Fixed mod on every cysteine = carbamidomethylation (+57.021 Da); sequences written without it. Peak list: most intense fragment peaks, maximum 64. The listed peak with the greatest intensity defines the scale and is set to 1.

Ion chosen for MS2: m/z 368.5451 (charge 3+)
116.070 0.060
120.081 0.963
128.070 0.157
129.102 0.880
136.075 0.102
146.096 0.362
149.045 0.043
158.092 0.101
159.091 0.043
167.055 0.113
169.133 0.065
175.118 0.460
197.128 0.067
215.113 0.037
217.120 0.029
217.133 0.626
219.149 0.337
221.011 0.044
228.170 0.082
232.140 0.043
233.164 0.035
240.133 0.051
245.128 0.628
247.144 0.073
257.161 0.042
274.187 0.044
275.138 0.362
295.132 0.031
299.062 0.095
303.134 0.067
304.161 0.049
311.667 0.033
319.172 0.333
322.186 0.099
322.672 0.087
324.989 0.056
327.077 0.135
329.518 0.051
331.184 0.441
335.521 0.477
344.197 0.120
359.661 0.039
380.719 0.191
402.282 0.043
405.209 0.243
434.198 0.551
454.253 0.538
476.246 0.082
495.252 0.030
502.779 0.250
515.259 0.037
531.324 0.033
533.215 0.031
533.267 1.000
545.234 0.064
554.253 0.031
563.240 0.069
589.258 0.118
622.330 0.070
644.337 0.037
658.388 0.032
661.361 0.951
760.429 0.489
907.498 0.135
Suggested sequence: VPFVKGATER
ID confidence: 0.99
Elemental formula: C50H82N14O14
Theoretical neutral mass: 1102.6135 Da
Cleavages seen: 9 of 9
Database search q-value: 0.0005
Source protein: Kinesin heavy chain (P21613)
Protein positions: 162-171
Neutral mass: 1102.613 Da
Residues whose order the peaks leave open: none
Assignments: 533.27 y5, 120.08 immonium F, 661.36 y6, 245.13 PF internal, 217.13 PF-CO internal, 454.25 y8++, 760.43 y7, 335.52 y9+++, 175.12 y1, 331.18 y6++, 219.15 FV-CO internal, 502.78 y9++, 405.21 y3, 380.72 y7++, 907.50 y8, 344.20 b3, 158.09 y1-NH3, 322.67 y6-NH3++, 228.17 VK internal, 476.25 y4, 247.14 FV internal, 197.13 b2, 169.13 a2, 304.16 y2, 257.16 KGA internal, 644.34 y6-NH3, 515.26 y5-H2O

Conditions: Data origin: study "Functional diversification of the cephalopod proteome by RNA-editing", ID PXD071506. Species listed for the study: Homo sapiens and Doryteuthis pealeii. For digestion, trypsin was used. The peptide ions were fragmented by HCD; the mass spectrometer was Orbitrap Exploris 480.